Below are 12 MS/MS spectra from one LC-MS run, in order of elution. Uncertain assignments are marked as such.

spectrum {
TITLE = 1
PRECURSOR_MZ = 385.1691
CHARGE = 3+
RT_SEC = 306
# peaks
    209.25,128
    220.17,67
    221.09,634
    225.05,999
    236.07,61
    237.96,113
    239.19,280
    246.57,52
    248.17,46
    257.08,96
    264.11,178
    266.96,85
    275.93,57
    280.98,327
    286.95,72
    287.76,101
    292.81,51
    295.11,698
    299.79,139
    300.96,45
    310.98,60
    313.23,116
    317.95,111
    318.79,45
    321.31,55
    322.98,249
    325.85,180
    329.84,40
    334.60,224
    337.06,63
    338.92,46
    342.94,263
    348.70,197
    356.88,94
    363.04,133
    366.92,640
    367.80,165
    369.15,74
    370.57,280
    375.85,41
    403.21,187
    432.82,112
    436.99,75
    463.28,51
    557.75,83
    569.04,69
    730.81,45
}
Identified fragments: no ion series assigned
Sequence: unknown

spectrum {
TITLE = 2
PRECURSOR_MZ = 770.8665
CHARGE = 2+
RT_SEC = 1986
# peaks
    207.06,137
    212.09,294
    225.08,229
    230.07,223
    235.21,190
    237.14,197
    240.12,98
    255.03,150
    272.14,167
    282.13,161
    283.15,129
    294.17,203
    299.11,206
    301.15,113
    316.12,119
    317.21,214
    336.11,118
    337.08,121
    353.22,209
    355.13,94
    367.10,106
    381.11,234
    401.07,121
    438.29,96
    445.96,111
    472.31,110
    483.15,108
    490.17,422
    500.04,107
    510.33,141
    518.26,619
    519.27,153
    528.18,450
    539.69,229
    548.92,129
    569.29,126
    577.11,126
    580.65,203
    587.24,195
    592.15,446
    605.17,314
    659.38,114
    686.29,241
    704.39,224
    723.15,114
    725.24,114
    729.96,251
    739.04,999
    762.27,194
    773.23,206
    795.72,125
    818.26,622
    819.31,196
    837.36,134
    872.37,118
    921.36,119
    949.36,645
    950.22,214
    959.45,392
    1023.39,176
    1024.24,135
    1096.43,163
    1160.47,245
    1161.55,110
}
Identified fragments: b2-H2O = 207.06 | b2 = 225.08 | b3 = 282.13 | y2 = 294.17 | y3 or b4 = 381.11 | a5 = 490.17 | b5 = 518.26 | b5 iso1 = 519.27 | y10++ or b11++ = 580.65 | b6-H2O = 587.24 | y5 = 592.15 | b6 = 605.17 | b7-H2O = 686.29 | b7 = 704.39 | y6 = 723.15 | b8 = 818.26 | y7 = 837.36 | a9 = 921.36 | b9 = 949.36 | b9 iso1 = 950.22 | y9 = 1023.39 | y9 iso1 = 1024.24 | y10 or b11 = 1160.47
Sequence: (-17.03)-QIGVHSVNMPNSM(+15.99)K, probability 0.99
Explained intensity: 45%; From protein: Sporulation-specific transcriptional regulator GerR (gerR, O34549); Protein positions: 78-91; Protein's organism: Bacillus subtilis

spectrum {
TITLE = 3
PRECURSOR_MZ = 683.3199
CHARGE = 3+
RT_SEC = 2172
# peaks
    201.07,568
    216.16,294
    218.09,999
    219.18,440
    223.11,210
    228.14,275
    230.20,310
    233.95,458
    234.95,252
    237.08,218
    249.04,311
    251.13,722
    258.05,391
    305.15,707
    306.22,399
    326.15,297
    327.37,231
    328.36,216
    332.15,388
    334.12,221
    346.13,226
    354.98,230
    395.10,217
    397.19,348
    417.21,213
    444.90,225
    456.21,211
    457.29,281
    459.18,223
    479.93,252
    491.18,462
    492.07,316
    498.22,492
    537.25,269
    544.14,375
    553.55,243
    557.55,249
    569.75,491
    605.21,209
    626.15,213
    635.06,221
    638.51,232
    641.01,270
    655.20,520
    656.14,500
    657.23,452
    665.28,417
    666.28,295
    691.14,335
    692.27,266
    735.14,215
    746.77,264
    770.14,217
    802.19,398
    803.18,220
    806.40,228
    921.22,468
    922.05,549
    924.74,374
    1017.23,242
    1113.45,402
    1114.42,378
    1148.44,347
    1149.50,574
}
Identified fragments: b2 = 201.07 | y2-H2O = 216.16 | y2 = 233.95 | b3-H2O = 346.13 | b7++ = 395.10 | y3 = 397.19 | y4 = 498.22 | y10++ = 557.55 | y16++ = 924.74 | y10 = 1113.45
Sequence: SIYEGHTFPC(+57.02)SISATYSK, probability 0.85
Explained intensity: 16%; From protein: Allantoinase (allB, O32137); Protein positions: 407-424; Protein's organism: Bacillus subtilis

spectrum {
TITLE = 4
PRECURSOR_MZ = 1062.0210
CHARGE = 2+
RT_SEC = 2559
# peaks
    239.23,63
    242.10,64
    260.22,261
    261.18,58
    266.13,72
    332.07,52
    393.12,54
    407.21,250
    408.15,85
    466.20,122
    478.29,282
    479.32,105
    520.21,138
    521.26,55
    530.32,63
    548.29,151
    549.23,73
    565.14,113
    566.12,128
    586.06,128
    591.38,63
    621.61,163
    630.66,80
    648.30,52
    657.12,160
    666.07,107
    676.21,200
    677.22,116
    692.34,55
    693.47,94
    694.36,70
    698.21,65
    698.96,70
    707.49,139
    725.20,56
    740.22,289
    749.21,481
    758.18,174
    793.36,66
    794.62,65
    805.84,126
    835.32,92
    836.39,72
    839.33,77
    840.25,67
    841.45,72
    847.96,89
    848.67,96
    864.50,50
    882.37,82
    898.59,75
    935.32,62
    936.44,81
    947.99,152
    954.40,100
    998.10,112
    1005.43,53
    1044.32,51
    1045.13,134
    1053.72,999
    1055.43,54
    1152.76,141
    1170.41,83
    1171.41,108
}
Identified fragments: y2-H2O = 242.10 | y2 = 260.22 | y3 = 407.21 | y3 iso1 = 408.15 | y4 = 478.29 | y4 iso1 = 479.32 | b5-H2O = 548.29 | b5-H2O iso1 = 549.23 | b5 = 566.12 | y5 = 591.38 | b6-H2O = 676.21 | y6 = 692.34 | y7 = 793.36 | b7-H2O = 839.33 | y15++ = 847.96 | y8 = 864.50 | y16++ = 898.59 | b8-H2O = 954.40 | b9-H2O = 1055.43 | b10-H2O = 1170.41 | b10-NH3 = 1171.41
Sequence: EPTTHQYDTDAATTIAFLK, probability 0.99
Explained intensity: 31%; From protein: Xylose isomerase (xylA, P0CI80); Protein positions: 243-261; Protein's organism: Bacillus subtilis

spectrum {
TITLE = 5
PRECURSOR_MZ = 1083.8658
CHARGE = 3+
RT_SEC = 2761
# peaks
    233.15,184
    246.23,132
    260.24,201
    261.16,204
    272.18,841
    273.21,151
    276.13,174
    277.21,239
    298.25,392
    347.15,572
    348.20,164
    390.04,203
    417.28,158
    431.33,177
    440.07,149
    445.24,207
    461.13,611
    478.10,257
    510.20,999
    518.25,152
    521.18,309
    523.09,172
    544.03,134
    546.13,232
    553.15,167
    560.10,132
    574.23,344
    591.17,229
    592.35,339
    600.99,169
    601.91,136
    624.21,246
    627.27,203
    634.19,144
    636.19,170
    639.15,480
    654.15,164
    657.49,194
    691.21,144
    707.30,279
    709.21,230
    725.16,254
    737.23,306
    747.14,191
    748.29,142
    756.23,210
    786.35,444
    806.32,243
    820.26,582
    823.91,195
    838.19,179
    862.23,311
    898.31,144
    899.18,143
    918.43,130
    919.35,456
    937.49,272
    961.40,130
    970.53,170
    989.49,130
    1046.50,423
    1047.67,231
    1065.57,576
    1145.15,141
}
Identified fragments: y2 = 260.24 | y4++ = 261.16 | b2 = 276.13 | b4-NH3 = 461.13 | b4 = 478.10 | y4 = 521.18 | b5-NH3 = 574.23 | b5 = 591.17 | y11++ = 592.35 | y5 = 634.19 | b7 or y6 = 747.14 | b8 = 862.23 | b16++ = 898.31 | y8 = 918.43 | b9 = 961.40 | y9 = 989.49 | y10 = 1046.50 | y10 iso1 = 1047.67 | y21++ = 1145.15
Sequence: KFSDLGVDVKEDDTMDITGHGAGNLIC(+57.02)TLK, probability 0.99
Explained intensity: 28%; From protein: Uncharacterized protein YqjE (yqjE, P54542); Protein positions: 34-63; Protein's organism: Bacillus subtilis

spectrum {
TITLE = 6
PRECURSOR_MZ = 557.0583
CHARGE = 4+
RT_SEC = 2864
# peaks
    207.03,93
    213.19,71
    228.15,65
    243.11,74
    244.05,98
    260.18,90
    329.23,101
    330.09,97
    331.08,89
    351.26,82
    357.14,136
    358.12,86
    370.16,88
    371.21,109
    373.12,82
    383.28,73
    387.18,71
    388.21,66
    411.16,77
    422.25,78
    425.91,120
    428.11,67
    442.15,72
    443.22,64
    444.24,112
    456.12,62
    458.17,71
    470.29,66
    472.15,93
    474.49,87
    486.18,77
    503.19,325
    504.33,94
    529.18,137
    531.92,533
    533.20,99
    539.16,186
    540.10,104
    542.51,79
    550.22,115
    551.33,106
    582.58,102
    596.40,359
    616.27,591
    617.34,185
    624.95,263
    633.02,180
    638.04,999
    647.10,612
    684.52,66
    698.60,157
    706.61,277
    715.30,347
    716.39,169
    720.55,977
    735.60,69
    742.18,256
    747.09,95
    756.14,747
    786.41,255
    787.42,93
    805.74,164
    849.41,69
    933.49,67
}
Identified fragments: y2 = 260.18 | y3-H2O = 370.16 | y3-NH3 = 371.21 | b7++ = 474.49 | y4-NH3 = 486.18 | y4 = 503.19 | y4 iso1 = 504.33 | b8++ = 531.92 | y10++ = 582.58 | b9++ = 596.40 | y5 = 616.27 | y5 iso1 = 617.34 | b10-H2O++ = 638.04 | b10++ = 647.10 | y6 = 715.30 | y6 iso1 = 716.39 | b11++ = 720.55 | b12++ = 756.14 | y7 = 786.41 | y7 iso1 = 787.42 | b13++ = 805.74 | y8 = 933.49
Sequence: RKRPFVYDETFAVLDQLK, probability 0.99
Explained intensity: 61%; From protein: Phosphoserine phosphatase (serB, P94512); Protein positions: 127-144; Protein's organism: Bacillus subtilis

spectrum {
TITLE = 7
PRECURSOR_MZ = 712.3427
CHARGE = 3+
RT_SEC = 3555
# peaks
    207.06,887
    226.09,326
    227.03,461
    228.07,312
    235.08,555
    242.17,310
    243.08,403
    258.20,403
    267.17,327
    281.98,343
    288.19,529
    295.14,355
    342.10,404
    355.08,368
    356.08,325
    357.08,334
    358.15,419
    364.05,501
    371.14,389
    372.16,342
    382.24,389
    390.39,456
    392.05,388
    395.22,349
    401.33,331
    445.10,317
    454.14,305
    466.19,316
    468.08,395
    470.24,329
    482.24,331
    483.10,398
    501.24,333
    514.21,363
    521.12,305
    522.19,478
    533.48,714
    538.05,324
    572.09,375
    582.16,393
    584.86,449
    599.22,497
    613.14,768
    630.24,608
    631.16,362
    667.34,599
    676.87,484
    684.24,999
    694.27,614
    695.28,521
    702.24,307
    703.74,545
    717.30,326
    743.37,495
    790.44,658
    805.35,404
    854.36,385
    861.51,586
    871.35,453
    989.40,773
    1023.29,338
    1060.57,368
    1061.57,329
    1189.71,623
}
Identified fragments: no ion series assigned
Sequence: not identified

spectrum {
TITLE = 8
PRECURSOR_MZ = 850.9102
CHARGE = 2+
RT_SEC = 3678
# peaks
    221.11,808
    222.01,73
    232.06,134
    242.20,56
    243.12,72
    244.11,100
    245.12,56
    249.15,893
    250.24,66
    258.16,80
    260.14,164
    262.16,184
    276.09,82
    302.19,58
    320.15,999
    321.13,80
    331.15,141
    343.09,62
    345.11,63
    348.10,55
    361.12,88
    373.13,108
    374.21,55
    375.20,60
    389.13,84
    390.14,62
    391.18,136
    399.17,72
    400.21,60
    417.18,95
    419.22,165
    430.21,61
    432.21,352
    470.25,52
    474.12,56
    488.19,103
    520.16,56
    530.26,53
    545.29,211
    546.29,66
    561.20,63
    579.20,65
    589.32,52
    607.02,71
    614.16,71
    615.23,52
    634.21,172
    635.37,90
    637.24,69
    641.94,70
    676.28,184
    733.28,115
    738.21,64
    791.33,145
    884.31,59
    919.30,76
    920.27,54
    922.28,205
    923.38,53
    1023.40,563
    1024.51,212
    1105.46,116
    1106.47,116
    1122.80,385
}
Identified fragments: a2 = 221.11 | y2-H2O = 244.11 | b2 = 249.15 | y2 = 262.16 | b3-H2O = 302.19 | b3 = 320.15 | y3 = 375.20 | a4 = 391.18 | b4 = 419.22 | y4 = 432.21 | y5 = 545.29 | y5 iso1 = 546.29 | b5-H2O = 561.20 | b5 = 579.20 | y11++ = 641.94 | y6 = 676.28 | y7 = 791.33 | y8 = 922.28 | y8 iso1 = 923.38 | y9 = 1023.40 | y9 iso1 = 1024.51 | y10-NH3 = 1105.46 | y10 = 1122.80
Sequence: TFAVC(+57.02)VTMDMLGLDK, probability 0.99
Explained intensity: 65%; From protein: Pulcherriminic acid synthase (cypX, O34926); Protein positions: 134-148; Protein's organism: Bacillus subtilis

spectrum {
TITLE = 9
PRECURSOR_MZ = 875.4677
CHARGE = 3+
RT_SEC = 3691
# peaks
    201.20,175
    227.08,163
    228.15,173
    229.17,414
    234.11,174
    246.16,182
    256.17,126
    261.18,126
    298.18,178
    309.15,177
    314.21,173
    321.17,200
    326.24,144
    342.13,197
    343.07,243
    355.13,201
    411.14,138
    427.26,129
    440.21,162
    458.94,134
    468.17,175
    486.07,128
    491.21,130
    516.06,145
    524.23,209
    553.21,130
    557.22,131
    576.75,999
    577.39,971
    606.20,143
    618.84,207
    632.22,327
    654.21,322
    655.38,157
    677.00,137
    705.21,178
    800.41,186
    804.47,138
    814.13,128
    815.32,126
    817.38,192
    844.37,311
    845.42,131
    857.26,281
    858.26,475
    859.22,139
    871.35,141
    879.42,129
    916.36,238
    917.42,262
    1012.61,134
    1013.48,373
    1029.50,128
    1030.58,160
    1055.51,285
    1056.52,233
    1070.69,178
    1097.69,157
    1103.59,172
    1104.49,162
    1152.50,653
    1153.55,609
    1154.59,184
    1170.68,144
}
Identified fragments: y2 = 234.11 | y3 = 321.17 | b4 = 427.26 | y11++ = 576.75 | b6 = 654.21 | b6 iso1 = 655.38 | b7 = 817.38 | y8 = 844.37 | y8 iso1 = 845.42 | b8 = 916.36 | b9 = 1029.50 | b20-H2O++ = 1030.58 | y10 = 1055.51 | y10 iso1 = 1056.52 | y11 = 1152.50
Sequence: TPIDNLYVLTSGPTPPNPAELLSSK, probability 0.90
Explained intensity: 30%; From protein: Putative tyrosine-protein kinase YveL (yveL, P71051); Protein positions: 118-142; Protein's organism: Bacillus subtilis

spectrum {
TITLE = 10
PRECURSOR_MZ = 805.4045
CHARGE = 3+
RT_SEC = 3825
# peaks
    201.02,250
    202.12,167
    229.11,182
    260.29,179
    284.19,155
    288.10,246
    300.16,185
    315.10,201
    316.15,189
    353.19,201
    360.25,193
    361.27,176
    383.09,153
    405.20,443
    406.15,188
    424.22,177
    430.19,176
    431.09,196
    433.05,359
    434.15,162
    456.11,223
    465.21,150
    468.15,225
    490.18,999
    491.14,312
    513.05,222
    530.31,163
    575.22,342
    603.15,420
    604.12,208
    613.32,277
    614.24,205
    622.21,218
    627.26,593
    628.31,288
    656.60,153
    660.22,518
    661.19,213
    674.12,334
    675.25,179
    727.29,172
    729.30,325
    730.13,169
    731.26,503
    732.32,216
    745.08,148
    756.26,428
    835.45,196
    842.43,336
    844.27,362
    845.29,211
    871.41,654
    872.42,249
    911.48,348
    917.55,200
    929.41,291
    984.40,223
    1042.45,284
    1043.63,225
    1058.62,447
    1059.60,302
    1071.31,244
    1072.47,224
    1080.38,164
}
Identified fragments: y3++ = 201.02 | y2 = 288.10 | y3-H2O = 383.09 | b4 = 433.05 | b5 = 490.18 | b5 iso1 = 491.14 | y4 = 530.31 | b6 = 603.15 | b6 iso1 = 604.12 | y5 = 627.26 | y5 iso1 = 628.31 | b7 = 674.12 | b7 iso1 = 675.25 | b8-H2O = 727.29 | b8 = 745.08 | y6 = 756.26 | y15++ = 835.45 | b9 = 842.43 | y7 = 871.41 | y7 iso1 = 872.42 | y8 = 984.40 | y9 = 1071.31
Sequence: (-17.03)-QTGYGIAAPALADMSLDEPEIIR, probability 0.99
Explained intensity: 41%; From protein: Stage IV sporulation protein A (spoIVA, P35149); Protein positions: 362-384; Protein's organism: Bacillus subtilis

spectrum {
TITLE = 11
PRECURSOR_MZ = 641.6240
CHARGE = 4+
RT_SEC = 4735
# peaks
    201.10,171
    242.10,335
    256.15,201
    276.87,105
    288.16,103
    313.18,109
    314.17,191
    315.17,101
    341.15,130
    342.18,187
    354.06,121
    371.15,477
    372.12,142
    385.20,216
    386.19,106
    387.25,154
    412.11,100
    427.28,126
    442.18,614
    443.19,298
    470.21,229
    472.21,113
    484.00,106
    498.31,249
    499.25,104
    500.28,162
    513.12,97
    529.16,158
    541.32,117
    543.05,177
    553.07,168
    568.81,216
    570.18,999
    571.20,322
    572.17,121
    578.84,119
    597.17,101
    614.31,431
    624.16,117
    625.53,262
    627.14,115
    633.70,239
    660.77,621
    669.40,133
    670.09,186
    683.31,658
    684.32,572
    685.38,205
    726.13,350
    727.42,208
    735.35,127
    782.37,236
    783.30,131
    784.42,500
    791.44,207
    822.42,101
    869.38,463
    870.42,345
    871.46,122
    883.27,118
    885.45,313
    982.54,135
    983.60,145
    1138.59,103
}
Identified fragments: b3 or y2-H2O = 256.15 | y3 = 371.15 | y3 iso1 = 372.12 | b4 = 385.20 | y4 = 442.18 | a5 = 470.21 | b5 = 498.31 | b5 iso1 = 499.25 | y5 = 570.18 | y5 iso1 = 571.20 | y11++ = 614.31 | b13++ = 669.40 | y6 = 683.31 | b14++ = 735.35 | y7 = 782.37 | y7 iso1 = 783.30 | b15++ = 791.44 | y8 = 869.38 | y9 = 982.54
Sequence: ALAELPSREGLLSMLLSVLQAPVR, probability 0.99
Explained intensity: 41%; From protein: Large ribosomal subunit protein uL10 (rplJ, P42923); Protein positions: 125-148; Protein's organism: Bacillus subtilis

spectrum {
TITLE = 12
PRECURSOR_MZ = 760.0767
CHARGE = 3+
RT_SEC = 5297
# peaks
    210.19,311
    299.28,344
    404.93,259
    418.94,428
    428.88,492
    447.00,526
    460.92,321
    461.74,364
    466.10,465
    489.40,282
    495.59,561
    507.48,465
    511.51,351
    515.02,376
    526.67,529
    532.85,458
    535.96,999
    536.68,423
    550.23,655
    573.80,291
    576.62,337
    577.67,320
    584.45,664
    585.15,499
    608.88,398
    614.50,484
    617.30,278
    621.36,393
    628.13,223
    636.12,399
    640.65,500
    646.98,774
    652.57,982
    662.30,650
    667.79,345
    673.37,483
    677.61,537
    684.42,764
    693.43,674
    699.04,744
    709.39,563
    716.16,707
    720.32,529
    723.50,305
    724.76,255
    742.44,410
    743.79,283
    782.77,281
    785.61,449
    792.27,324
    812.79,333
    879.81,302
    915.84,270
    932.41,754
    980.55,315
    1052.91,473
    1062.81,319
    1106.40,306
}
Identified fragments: no ion series assigned
Sequence: unassigned

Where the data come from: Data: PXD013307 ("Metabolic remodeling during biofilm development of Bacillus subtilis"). The sample derives from Bacillus subtilis subsp. subtilis NCIB 3610 = ATCC 6051 = DSM 10. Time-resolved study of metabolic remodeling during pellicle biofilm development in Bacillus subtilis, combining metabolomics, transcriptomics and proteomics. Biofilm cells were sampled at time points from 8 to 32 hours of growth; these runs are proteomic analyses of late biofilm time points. Experimental condition: strain: NCIB 3610; material: pellicle biofilm cells; time: 32 h. Proteolysis: trypsin. Fragmentation was done with HCD. The fragment scans are low resolution (about ±0.5 m/z).